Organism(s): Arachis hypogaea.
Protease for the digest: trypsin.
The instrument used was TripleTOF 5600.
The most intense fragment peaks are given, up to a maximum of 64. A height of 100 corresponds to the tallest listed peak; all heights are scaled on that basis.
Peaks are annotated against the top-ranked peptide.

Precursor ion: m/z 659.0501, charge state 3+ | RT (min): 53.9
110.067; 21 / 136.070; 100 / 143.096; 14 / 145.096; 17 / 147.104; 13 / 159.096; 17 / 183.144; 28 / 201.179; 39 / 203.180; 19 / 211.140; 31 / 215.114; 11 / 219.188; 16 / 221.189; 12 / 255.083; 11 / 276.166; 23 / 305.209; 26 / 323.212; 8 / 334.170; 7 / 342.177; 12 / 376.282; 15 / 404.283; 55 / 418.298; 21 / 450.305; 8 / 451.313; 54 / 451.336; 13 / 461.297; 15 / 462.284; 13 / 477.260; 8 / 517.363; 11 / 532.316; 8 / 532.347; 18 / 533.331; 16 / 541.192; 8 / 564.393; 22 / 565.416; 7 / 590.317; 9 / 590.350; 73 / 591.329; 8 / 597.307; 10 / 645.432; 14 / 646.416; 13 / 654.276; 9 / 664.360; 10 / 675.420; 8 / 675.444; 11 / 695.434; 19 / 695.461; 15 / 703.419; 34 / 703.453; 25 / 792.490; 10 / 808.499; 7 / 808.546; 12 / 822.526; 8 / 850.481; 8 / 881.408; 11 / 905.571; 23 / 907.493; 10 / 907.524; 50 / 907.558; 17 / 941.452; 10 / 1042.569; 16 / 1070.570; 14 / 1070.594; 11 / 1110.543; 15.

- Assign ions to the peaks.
  y1 +K(itraq8) 451.31, y2 +I 564.39, y3 +M 695.43, y5 +PL 905.57, b1 +(itraq8)-V 404.28, b2 +G 461.30, b4 +EL 703.42, b5 +F 850.48, b6 +G 907.52, b7 +Y 1070.57, a1 376.28, a7 1042.57, tag ion 305.21

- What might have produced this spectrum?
  (itraq8)-VGELFGYPLMIK(itraq8)
Confidence: very strong